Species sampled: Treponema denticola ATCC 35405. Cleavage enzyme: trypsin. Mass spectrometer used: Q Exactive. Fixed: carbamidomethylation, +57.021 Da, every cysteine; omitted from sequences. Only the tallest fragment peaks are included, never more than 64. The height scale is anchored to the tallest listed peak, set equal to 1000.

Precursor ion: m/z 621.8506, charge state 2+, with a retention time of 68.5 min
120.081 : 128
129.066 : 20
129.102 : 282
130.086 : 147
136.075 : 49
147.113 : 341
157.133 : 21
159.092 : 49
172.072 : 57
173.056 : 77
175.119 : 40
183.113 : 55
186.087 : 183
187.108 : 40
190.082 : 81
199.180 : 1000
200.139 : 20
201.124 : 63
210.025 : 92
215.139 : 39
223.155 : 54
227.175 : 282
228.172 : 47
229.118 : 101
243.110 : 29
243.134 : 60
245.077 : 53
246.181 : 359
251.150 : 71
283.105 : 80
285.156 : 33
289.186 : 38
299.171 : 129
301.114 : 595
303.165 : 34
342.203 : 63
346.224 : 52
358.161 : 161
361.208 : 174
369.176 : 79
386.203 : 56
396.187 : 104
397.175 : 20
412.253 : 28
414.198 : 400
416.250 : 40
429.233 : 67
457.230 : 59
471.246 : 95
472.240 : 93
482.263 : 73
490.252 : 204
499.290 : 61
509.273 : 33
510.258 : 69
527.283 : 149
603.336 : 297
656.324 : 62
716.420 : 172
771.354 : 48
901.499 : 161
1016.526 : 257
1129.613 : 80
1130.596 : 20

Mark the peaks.
147.113 y(1) | 246.181 y(2) | 361.208 y(3) | 490.252 y(4) | 603.336 y(5) | 716.420 y(6) | 901.499 y(8) | 1016.526 y(9) | 1129.613 y(10) | 227.175 b(2) | 342.203 b(3) | 527.283 b(5) | 129.102 y(1)-H2O | 130.086 y(1)-NH3 | 228.172 y(2)-H2O | 472.240 y(4)-H2O | 509.273 b(5)-H2O | 510.258 b(5)-NH3 | 199.180 a(2) | 499.290 a(5) | 173.056 int(DG) | 186.087 int(GQ) | 201.124 int(LD-CO) | 215.139 int(LE-CO) | 229.118 int(LD) | 243.134 int(LE) | 245.077 int(ED) | 299.171 int(GQI) | 301.114 int(DGQ) | 358.161 int(LED) | 412.253 int(GQIL) | 414.198 int(LDGQ) | 457.230 int(LEDV) | 471.246 int(ILED)

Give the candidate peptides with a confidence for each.
1. ILDGQILEDVK | very strong, 99%

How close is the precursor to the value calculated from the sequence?
The calculated m/z comes out at 621.8506, for an error of -0.1 ppm.

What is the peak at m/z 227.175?
m/z 227.175 is identified as b(2), representing the first 2 residues (IL), charge 1+.